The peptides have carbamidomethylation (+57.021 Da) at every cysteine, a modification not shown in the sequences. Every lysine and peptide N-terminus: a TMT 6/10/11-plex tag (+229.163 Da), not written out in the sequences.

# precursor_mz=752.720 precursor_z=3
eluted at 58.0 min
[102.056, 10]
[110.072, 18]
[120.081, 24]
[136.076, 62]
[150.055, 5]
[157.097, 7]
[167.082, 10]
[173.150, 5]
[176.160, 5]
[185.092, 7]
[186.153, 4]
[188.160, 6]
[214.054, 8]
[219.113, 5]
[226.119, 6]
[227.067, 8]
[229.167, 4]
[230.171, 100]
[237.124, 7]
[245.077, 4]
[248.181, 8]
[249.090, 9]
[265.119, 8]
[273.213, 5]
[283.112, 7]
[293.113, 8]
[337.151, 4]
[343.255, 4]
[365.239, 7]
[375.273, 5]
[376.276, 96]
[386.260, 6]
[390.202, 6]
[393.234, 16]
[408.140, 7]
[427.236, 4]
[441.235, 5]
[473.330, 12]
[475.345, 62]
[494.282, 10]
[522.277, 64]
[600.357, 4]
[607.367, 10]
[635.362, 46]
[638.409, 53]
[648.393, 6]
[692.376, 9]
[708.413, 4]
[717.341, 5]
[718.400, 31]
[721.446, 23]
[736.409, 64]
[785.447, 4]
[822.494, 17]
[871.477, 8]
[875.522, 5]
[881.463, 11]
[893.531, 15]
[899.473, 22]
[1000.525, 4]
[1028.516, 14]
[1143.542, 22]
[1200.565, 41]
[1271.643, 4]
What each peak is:
y1 +K: 376.276
y2 +V: 475.345
y3 +Y: 638.409
y4 +M(+15.99): 785.447
b1 +Y: 393.234
b2 +E: 522.277
b3 +I: 635.362
b4 +T: 736.409
b5 +Y: 899.473
b6 +E: 1028.516
b7 +D: 1143.542
b8 +G: 1200.565
y4-CH4SO: 721.446
y5-CH4SO: 822.494
y6-CH4SO: 893.531
b4-H2O: 718.400
b5-H2O: 881.463
a1: 365.239
a2: 494.282
a3: 607.367
a4: 708.413
a5: 871.477
a6: 1000.525
int. GV: 157.097
int. ED-H2O: 227.067
int. TY-CO: 237.124
int. ED: 245.077
int. TM(+15.99): 249.090
int. TY: 265.119
int. YE: 293.113
int. YED: 408.140
imm E: 102.056
imm Y: 136.076
intact tag: 230.171
Proposed peptide: YEITYEDGVATM(+15.99)YVK
Conf.: 90%
Modifications: oxidation on M12; Molecular formula: C97[13C]8H160N18[15N]2O32S; Cleavages seen: 12 of 14; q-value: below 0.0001; Source protein: Titin (Ttn, A2ASS6); Protein's organism: Mus musculus; Observed mass: 2255.138 Da

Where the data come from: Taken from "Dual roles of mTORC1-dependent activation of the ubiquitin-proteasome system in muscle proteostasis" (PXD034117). Species sampled: Mus musculus. Sample conditions: material: skeletal muscle. The proteins were cleaved with trypsin. Source instrument: Q Exactive HF.